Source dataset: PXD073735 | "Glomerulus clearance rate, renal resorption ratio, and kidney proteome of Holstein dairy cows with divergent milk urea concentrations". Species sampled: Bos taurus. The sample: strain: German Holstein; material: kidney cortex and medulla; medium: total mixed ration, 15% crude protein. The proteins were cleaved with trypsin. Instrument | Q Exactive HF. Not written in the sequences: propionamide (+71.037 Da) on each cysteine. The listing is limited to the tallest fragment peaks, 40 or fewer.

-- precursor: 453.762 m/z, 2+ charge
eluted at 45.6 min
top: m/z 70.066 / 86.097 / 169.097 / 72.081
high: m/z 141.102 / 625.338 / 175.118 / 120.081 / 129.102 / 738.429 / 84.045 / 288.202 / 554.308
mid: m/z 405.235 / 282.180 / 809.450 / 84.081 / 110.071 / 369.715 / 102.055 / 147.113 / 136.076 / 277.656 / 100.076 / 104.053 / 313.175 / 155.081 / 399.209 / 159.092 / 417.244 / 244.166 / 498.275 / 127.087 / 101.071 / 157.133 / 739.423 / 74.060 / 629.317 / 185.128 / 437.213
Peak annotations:
mz,ion
175.118,y1
288.202,y2
417.244,y3
554.308,y4
277.656,y4^2+
625.338,y5
313.175,y5^2+
738.429,y6
369.715,y6^2+
405.235,y7^2+
169.097,b2
282.180,b3
141.102,a2
157.133,internal-AL-28
185.128,internal-AL
70.066,Imm-P
84.045,Imm-E-18
86.097,Imm-L/I
102.055,Imm-E
110.071,Imm-H
Candidate peptides:
* PALAHELR | 0.99
Elemental formula: C40H67N13O11; Matched intensity: 67%; Bonds covered: 7 of 7; Source protein: Methanethiol oxidase (SELENBP1, Q2KJ32); Order not fixed by the main ion series: none